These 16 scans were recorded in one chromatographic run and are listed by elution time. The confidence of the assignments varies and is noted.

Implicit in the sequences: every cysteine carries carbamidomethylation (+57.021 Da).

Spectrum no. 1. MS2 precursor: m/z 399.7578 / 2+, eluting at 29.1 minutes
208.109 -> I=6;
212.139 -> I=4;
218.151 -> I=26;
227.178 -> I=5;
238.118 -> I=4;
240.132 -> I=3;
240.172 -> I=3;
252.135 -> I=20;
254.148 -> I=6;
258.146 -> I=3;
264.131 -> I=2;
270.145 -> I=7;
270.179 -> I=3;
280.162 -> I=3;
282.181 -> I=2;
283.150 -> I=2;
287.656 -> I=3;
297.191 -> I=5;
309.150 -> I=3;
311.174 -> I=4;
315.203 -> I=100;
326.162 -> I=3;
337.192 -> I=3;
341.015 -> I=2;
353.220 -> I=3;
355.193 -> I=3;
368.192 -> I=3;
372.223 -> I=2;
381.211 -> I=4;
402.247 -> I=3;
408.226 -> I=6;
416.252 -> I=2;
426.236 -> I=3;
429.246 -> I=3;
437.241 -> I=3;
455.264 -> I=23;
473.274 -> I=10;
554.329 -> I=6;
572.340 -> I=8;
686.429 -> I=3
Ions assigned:
y2: 218.151
b2: 227.178
internal TPA-18: 252.135
internal VGT: 258.146
internal TPA: 270.145
y3-18: 297.191
y3: 315.203
y4: 416.252
y5-18: 455.264
y5: 473.274
y6-18: 554.329
y6: 572.340
Peptide matches:
#1 LLVGTPAK - 99%

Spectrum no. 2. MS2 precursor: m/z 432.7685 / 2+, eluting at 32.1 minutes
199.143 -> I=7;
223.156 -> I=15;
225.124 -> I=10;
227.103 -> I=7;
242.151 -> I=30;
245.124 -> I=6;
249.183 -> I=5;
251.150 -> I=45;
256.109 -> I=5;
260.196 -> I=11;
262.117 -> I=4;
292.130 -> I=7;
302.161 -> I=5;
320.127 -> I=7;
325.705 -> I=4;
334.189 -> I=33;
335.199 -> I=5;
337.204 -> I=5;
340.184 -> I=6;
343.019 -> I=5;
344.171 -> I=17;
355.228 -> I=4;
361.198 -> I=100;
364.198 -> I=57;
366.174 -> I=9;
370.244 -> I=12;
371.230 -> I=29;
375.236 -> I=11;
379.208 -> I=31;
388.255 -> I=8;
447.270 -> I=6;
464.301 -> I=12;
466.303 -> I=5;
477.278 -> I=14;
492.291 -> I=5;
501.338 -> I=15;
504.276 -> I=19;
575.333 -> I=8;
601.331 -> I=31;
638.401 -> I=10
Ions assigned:
a2: 199.143
y2: 260.196
b3: 364.198
y3-18: 370.244
y3-17: 371.230
internal HLQ: 379.208
y3: 388.255
b4: 477.278
internal LHLQ: 492.291
y4: 501.338
y5: 638.401
Peptide matches:
#1 [+26.0157]-SLHLQIK - 90%

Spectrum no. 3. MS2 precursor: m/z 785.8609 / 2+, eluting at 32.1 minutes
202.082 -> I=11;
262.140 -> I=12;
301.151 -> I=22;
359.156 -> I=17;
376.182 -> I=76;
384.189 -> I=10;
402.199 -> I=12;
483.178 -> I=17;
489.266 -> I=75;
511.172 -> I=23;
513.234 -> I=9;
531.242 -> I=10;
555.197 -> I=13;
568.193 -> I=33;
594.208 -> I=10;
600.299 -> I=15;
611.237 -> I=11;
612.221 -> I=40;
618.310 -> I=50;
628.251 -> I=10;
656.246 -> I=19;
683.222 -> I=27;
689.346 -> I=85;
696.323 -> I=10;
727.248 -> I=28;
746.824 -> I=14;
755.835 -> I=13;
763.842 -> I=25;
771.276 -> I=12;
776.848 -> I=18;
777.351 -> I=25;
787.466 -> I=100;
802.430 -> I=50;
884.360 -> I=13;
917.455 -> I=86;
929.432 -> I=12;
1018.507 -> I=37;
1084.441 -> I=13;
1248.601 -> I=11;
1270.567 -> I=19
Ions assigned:
b2: 202.082
y2: 262.140
b3: 301.151
y3-17: 359.156
y3: 376.182
b4-18: 384.189
b4: 402.199
y4: 489.266
b5-18: 513.234
b5: 531.242
y5-18: 600.299
y5: 618.310
y6: 689.346
p-17^2: 777.351
y7: 802.430
y11: 1270.567
Peptide matches:
#1 SNVTETDIAEINDK with a sodium ion in place of a proton (+21.982 Da) (unlocalised) - 90%

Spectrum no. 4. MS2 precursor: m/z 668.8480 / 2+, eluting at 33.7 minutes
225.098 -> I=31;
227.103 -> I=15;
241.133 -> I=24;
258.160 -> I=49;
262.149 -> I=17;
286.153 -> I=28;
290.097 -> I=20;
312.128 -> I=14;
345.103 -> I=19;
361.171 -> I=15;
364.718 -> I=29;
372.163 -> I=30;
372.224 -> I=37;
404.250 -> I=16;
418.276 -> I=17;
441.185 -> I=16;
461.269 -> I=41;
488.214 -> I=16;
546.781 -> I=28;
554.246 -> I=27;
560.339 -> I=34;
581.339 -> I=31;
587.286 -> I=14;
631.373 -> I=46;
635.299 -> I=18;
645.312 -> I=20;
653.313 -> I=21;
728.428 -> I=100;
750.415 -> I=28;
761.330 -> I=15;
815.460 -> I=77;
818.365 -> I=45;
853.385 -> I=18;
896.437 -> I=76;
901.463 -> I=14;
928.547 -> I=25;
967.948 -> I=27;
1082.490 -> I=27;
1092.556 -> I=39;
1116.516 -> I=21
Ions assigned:
b2: 227.103
y3: 372.224
b4: 488.214
b5: 587.286
y6: 750.415
Peptide matches:
#1 PEFNVSYKPQK - 60%

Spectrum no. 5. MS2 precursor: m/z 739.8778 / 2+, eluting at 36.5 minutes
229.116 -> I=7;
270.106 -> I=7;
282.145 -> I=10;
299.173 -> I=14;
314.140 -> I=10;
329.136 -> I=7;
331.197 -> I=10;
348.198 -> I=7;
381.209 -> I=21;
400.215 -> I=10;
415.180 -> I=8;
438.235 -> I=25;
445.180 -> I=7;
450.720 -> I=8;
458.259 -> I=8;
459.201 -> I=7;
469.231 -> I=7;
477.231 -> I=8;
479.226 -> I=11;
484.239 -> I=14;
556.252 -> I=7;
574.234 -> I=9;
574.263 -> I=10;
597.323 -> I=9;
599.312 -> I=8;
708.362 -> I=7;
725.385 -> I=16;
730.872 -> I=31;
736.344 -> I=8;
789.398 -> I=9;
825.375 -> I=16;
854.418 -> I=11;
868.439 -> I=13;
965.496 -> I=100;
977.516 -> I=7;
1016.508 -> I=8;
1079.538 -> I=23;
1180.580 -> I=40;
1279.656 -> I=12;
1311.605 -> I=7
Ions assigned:
b3-17: 282.145
b3: 299.173
b4: 400.215
internal PTN[+0.9840]T: 415.180
y4: 438.235
internal N[+0.9840]TIF: 477.231
p-18^2: 730.872
y8: 868.439
y9: 965.496
y10: 1079.538
y11: 1180.580
y12: 1279.656
Peptide matches:
#1 QAVTNPTN[+0.9840]TIFGSK - 85%

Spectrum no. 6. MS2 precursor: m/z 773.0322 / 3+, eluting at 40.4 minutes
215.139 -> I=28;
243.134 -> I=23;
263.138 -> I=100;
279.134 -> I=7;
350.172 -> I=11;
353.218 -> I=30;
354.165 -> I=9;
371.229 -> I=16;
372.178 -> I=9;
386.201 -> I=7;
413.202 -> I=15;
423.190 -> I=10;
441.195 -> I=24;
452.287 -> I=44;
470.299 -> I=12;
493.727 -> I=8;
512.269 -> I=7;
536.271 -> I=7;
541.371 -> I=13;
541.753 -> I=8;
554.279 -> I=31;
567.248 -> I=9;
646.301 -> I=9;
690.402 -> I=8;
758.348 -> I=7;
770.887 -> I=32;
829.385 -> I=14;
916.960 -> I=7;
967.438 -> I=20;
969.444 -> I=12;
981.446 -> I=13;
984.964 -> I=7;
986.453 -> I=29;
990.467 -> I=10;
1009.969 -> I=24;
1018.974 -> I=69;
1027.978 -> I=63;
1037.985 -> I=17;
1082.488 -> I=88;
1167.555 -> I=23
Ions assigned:
a2: 215.139
b2: 243.134
y2: 263.138
y3: 350.172
internal ELK-18: 353.218
internal ELK: 371.229
b5-18: 554.279
y8: 829.385
y10-18: 969.444
y19^2: 981.446
b20-18^2: 1018.974
b20^2: 1027.978
y20^2: 1037.985
Peptide matches:
#1 ELLSELKSEEGDGTPHSSASPF - 60%

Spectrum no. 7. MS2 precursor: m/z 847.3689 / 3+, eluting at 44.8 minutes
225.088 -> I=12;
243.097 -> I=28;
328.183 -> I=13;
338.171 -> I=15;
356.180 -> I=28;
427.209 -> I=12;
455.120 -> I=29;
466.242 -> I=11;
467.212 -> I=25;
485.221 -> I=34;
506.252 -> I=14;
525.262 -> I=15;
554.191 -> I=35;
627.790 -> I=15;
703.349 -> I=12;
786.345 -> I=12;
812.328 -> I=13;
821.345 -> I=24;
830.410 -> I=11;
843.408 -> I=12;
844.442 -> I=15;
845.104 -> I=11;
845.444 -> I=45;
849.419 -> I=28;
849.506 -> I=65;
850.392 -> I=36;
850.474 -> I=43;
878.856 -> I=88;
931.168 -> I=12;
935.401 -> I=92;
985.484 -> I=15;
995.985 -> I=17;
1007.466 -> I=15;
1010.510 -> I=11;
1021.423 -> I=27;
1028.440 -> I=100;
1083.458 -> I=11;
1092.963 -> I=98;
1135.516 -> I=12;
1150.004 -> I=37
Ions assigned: none made
Peptide matches: no reliable match

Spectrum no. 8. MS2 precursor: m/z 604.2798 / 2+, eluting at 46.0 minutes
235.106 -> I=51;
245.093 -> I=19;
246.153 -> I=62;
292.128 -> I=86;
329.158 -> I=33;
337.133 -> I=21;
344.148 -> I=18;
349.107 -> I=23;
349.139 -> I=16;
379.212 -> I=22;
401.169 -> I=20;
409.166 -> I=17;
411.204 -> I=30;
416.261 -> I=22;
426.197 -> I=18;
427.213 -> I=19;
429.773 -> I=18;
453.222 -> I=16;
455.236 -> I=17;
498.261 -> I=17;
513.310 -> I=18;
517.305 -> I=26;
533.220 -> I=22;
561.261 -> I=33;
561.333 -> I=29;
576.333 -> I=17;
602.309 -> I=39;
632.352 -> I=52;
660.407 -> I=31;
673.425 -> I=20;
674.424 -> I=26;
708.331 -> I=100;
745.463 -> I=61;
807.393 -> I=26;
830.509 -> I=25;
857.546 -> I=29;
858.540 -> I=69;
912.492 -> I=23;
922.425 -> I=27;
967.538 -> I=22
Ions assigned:
y2: 246.153
b4: 401.169
y5: 561.261
y6: 708.331
y7: 807.393
y8: 922.425
Peptide matches:
#1 N[+0.9840]GLDVFEADAR - 85%

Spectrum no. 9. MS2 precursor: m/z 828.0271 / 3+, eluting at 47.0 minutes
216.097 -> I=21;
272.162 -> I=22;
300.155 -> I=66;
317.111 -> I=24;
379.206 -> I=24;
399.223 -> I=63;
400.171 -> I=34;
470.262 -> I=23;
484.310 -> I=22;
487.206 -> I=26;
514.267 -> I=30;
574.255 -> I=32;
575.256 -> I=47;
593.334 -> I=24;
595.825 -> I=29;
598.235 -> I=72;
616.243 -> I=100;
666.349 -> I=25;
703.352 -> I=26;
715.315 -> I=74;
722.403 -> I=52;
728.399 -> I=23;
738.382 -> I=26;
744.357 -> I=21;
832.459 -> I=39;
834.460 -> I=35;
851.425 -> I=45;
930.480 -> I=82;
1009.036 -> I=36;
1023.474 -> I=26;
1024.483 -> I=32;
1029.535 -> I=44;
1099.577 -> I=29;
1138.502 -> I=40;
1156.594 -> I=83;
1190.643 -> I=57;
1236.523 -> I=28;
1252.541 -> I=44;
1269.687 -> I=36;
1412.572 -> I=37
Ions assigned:
b3: 400.171
b4: 487.206
y5: 593.334
b5-18: 598.235
b5: 616.243
b6: 715.315
y8: 851.425
y10: 1023.474
y10 isotope: 1024.483
y11: 1138.502
y12: 1252.541
y13: 1412.572
Peptide matches:
#1 [+42.0106]-LDESEVQNLCNDGDNGSEGFIK - 40%

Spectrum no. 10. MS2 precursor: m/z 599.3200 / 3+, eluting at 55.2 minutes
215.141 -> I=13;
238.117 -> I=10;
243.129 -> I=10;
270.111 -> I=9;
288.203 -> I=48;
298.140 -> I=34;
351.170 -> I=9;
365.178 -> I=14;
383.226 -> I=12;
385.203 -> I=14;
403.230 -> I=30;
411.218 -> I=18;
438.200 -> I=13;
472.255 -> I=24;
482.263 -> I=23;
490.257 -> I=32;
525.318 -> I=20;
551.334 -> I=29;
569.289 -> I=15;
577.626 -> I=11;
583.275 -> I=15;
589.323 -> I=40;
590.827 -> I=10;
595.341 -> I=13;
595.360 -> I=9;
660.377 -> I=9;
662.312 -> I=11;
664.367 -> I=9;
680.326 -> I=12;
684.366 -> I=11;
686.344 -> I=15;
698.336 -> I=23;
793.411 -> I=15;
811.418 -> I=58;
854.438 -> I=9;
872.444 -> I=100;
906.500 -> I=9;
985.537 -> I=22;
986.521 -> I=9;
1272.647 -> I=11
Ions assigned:
y2: 288.203
internal PAE: 298.140
a4: 383.226
y3: 403.230
b4: 411.218
y4-18: 472.255
internal PAEIA: 482.263
y4: 490.257
internal PAEIAS: 569.289
y5: 589.323
b6: 595.341
y6: 660.377
b7-18: 664.367
y13-18^2: 684.366
y15^2: 793.411
b8: 811.418
y8-18: 854.438
y8: 872.444
b9-18: 906.500
y9: 985.537
y12: 1272.647
Peptide matches:
#1 IPAEIASEIE[-18.0106]TAVSDLR - 55%
#2 IPAEIASEIET[-18.0106]AVSDLR - 35%
The site of the modification is ambiguous.

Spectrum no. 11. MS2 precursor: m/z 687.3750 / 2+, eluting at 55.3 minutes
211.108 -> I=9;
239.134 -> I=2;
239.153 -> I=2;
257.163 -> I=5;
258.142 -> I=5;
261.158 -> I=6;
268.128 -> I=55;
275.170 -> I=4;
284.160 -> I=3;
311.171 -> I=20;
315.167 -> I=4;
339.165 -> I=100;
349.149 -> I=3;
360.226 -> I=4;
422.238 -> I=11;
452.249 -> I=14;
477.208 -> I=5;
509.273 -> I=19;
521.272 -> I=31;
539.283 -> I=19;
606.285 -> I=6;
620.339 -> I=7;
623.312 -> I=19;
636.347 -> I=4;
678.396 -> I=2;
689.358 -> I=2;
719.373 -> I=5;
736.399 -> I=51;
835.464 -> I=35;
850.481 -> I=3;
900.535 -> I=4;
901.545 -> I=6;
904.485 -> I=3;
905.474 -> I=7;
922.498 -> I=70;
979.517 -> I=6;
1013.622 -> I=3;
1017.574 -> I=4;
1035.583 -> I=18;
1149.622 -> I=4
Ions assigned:
b2: 211.108
y2-18: 257.163
y2-17: 258.142
b3: 268.128
y2: 275.170
a4: 311.171
internal INS: 315.167
b4: 339.165
internal NSF: 349.149
y3: 422.238
b5: 452.249
internal NSFQ: 477.208
y4: 509.273
b6-18: 521.272
b6: 539.283
y5-17: 606.285
b7-18: 620.339
y5: 623.312
y6-17: 719.373
y6: 736.399
y7: 835.464
y8-18: 904.485
y8-17: 905.474
y8: 922.498
y9-18: 1017.574
y9: 1035.583
Peptide matches:
#1 IN[-17.0265]GALSVINSFQK - 70%

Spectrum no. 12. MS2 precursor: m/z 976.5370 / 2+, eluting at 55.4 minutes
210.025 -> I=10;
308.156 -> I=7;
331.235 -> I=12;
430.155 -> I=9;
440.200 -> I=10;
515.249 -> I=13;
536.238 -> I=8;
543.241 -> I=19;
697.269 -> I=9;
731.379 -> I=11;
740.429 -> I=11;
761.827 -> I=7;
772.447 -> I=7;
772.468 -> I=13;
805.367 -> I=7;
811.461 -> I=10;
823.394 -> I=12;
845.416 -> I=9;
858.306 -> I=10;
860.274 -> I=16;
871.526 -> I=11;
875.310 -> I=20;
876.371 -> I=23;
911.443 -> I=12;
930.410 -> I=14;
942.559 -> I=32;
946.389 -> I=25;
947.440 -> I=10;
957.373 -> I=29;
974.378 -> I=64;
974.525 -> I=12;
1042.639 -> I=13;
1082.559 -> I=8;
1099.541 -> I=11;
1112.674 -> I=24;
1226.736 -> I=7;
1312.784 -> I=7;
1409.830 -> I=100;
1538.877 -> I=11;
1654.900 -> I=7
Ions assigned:
y3: 331.235
a5: 515.249
b5: 543.241
y7: 772.447
b8-17: 823.394
y8: 871.526
b9: 911.443
y9: 942.559
y11: 1112.674
y13: 1312.784
y14: 1409.830
y15: 1538.877
Peptide matches:
#1 NLADEPSLAVAVNN[+0.9840]LVALK - 50%
#2 NLADEPSLAVAVN[+0.9840]NLVALK - 45%
The site of the modification is ambiguous.

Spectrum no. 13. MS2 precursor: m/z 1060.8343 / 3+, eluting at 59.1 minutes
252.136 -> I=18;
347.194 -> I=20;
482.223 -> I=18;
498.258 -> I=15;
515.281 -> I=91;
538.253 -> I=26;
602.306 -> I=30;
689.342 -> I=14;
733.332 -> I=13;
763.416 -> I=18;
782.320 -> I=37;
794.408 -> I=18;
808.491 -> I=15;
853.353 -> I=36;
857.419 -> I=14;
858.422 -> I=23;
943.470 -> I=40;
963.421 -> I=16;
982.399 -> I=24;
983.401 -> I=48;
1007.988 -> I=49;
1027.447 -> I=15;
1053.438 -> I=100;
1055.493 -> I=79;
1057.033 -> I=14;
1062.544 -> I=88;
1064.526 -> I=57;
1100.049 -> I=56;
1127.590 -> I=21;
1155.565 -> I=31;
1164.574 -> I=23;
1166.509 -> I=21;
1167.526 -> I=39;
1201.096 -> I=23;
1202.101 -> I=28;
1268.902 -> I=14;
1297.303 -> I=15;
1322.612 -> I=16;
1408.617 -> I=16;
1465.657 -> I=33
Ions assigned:
y4: 538.253
y13^2: 733.332
y6: 782.320
y7: 853.353
b14^2: 858.422
b8: 943.470
y16^2: 963.421
y8: 982.399
b17^2: 1007.988
y17^2: 1027.447
y9: 1053.438
b18^2: 1064.526
b19^2: 1100.049
b10: 1127.590
b20-18^2: 1155.565
b20^2: 1164.574
y10: 1166.509
y12: 1408.617
y13: 1465.657
Peptide matches:
#1 KIEDSIEQAIQW[+31.9898]LEGNQLAEADEFEDK - 35%

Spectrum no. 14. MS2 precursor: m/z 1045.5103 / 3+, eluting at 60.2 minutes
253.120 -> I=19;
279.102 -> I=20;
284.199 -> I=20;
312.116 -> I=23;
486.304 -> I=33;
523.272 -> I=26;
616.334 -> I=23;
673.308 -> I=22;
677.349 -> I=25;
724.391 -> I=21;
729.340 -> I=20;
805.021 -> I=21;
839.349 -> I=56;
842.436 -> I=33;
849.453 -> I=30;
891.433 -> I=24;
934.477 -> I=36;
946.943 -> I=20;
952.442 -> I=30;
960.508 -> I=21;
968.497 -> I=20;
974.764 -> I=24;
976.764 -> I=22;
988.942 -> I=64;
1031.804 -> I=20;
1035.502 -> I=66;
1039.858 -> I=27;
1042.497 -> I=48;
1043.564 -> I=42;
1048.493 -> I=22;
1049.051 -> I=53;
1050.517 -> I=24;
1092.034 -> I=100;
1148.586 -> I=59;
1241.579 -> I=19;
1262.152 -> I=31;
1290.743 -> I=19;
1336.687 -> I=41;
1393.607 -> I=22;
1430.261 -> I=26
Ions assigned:
b2: 279.102
internal LGL: 284.199
y10^2: 523.272
b7: 839.349
y16^2: 934.477
b8: 952.442
b16^2: 988.942
y18^2: 1035.502
b9-17: 1048.493
y19^2: 1092.034
y20^2: 1148.586
y22^2: 1262.152
Peptide matches:
#1 YDGEFNLLLSDWWHEAIPSQELGLSSK - 90%

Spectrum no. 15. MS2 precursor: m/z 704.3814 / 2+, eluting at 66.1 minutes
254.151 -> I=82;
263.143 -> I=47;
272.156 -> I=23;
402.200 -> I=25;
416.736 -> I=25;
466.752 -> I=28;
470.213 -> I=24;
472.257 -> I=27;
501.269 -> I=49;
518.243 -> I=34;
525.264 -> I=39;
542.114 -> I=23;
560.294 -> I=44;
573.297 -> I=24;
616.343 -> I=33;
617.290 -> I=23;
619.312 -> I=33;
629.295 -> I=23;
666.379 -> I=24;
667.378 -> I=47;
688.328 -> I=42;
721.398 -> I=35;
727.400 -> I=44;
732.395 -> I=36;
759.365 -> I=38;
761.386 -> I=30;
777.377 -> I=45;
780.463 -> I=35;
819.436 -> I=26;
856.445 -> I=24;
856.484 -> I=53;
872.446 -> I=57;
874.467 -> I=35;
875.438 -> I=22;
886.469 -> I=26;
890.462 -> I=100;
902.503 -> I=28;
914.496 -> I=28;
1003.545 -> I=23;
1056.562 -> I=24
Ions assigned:
b3-18: 254.151
y2: 263.143
b5-18: 472.257
b7-18: 688.328
b8-18: 759.365
b8: 777.377
b9-18: 872.446
b9: 890.462
b10: 1003.545
b11-18: 1056.562
Peptide matches:
#1 ATVFATDAILAALM - 90%

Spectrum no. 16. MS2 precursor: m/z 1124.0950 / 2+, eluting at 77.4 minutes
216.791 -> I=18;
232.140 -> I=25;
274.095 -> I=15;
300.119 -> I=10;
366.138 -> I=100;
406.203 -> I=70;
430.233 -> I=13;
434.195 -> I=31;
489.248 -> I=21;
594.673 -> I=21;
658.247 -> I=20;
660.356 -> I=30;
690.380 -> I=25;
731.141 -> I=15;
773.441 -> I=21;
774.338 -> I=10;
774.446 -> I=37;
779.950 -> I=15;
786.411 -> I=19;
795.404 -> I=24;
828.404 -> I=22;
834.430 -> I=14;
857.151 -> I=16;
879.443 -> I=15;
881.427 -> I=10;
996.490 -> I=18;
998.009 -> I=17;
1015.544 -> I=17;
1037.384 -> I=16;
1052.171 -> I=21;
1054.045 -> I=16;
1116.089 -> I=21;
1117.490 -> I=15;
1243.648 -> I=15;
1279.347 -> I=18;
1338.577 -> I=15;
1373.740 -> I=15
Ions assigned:
y2: 232.140
y4: 406.203
b3: 434.195
b5: 660.356
b6: 773.441
y8: 834.430
b8: 1015.544
Peptide matches:
#1 [+42.0106]-LYDLLLQNVADLSDLISSGR - 40%

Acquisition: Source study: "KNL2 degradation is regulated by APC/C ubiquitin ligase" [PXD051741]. The sample analysed here came from Arabidopsis thaliana. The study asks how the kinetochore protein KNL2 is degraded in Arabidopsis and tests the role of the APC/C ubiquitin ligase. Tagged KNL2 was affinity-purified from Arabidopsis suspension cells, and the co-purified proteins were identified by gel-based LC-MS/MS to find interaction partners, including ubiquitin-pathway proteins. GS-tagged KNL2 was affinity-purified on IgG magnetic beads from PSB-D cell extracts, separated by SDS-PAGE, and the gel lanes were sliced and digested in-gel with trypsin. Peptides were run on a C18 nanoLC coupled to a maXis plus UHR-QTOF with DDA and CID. Sample details: extract: IgG bead affinity purification, in-gel tryptic digest. The digesting enzyme was trypsin. Measurements were performed with maXis as the instrument.